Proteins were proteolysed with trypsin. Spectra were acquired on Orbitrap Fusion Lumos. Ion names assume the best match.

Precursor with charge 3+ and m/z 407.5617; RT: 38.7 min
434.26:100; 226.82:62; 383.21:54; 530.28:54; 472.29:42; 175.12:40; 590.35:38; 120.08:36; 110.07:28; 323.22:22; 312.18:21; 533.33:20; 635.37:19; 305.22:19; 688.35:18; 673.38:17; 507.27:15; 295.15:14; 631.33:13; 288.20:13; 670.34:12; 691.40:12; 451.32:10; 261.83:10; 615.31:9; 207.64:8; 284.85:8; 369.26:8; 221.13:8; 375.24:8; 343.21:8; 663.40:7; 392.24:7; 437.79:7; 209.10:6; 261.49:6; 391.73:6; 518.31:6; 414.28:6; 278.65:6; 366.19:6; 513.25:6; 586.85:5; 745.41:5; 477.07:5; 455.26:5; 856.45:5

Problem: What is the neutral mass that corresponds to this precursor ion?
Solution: By the relation M = (m/z − 1.00728) × 3, M is 1219.663 Da.

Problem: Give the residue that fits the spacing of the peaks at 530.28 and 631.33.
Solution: The gap equals 101.05 and corresponds to threonine (T), which has a residue mass of 101.05.

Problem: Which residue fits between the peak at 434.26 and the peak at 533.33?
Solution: The gap equals 99.07 and corresponds to valine (V), which has a residue mass of 99.07.

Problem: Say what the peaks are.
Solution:
y1 175.12
y2 312.18
y3 383.21
y4 530.28
y5 631.33
y6 688.35
b1 434.26
b2 533.33
b3 590.35
b4 691.40
y2-NH3 295.15
y3-NH3 366.19
y4-NH3 513.25
y6-H2O 670.34
b4-H2O 673.38
a4 663.40
int. AH 209.10
Imm-H 110.07
Imm-F 120.08
whole tag 305.22

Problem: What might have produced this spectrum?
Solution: {"[TMTpro]-EVGTFAHR": "99%"}

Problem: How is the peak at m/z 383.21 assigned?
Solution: At m/z 383.21 the ion is y3, which denotes the last 3 residues (AHR), charge 1+.

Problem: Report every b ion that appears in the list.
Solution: b1, b2, b3 and b4.

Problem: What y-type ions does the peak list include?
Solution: y1, y2, y3, y4, y5 and y6.